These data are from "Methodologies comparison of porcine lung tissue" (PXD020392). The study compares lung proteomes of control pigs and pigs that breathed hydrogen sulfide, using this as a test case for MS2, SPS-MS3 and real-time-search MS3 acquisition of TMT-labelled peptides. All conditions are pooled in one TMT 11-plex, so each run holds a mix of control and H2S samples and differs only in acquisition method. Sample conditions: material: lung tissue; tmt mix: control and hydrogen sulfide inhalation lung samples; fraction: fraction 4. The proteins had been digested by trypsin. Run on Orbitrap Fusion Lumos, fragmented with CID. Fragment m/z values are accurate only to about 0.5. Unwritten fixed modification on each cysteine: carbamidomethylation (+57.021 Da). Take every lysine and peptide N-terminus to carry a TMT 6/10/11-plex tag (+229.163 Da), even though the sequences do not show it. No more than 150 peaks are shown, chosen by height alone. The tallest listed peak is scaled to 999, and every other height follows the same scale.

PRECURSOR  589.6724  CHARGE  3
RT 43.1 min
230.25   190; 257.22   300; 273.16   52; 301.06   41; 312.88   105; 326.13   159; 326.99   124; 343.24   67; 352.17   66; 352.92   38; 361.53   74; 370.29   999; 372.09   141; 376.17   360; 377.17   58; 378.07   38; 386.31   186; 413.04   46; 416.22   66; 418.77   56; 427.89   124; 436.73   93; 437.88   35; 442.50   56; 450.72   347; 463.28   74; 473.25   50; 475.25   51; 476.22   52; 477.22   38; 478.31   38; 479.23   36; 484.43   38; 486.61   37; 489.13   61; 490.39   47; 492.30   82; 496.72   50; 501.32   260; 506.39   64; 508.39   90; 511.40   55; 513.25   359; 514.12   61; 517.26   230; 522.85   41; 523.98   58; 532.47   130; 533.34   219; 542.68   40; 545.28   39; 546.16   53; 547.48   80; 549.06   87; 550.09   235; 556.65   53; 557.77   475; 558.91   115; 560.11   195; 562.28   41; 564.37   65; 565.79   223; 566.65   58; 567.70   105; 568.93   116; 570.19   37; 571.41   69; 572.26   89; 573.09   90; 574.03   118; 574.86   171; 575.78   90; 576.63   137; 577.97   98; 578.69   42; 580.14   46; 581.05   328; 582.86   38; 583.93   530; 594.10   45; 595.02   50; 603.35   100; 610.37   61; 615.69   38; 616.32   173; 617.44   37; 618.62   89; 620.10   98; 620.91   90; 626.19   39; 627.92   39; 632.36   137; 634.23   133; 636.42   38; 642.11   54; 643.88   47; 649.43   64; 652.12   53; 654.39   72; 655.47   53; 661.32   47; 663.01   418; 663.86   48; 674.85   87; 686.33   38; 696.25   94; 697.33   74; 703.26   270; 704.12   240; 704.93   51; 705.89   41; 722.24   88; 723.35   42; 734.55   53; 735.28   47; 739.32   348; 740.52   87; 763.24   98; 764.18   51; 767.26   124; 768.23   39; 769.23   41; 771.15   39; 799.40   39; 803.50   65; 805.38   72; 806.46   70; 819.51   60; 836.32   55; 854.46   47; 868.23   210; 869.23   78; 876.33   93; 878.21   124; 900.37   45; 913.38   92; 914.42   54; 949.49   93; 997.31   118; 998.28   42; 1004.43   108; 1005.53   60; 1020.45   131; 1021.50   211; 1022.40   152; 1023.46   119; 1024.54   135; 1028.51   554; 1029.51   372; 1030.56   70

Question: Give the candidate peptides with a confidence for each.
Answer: SVTVSPLDPEHK
Est. probability: 0.99

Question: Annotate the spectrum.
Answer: 376.17 y1 | 513.25 y2 | 257.22 y2²⁺ | 739.32 y4 | 370.29 y4²⁺ | 854.46 y5 | 416.22 b2 | 517.26 b3 | 616.32 b4 | 703.26 b5 | 1028.51 b8 | 696.25 b11²⁺ | 583.93 precursor-H2O³⁺ | 377.17 y1 M+1 | 514.12 y2 M+1 | 617.44 b4 M+1 | 1029.51 b8 M+1

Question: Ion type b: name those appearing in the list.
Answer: b2, b3, b4, b5, b8 and b11.